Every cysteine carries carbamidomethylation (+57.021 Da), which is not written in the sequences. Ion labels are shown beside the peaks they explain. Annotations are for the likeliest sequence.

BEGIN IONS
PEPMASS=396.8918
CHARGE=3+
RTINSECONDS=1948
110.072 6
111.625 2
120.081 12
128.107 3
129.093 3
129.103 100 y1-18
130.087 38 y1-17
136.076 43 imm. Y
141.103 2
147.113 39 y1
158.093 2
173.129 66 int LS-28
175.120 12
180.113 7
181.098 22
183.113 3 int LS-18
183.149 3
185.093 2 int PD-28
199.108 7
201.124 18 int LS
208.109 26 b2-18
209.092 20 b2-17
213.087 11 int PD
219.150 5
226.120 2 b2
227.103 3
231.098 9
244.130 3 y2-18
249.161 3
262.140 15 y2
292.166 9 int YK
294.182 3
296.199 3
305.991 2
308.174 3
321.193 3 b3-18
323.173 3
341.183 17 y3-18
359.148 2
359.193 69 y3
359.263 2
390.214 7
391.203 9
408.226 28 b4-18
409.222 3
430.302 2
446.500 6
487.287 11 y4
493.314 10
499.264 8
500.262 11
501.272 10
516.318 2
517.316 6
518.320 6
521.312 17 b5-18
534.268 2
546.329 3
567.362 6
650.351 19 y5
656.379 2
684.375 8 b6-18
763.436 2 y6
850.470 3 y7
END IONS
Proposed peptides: {"QPLSIYKPDK": "99%"}
Molecular formula: C55H89N13O16
Precursor error: -1.2 ppm
Share of listed intensity explained: 73%
Bonds covered: 8 of 9
Protein: DNA ligase 4 (LIG4, P49917)
Protein positions: 433-442
Residues the ladder does not order: Q1-P2

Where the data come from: The sample was prepared from Homo sapiens. Peptides were produced with trypsin as the protease. Peptide fragmentation: HCD.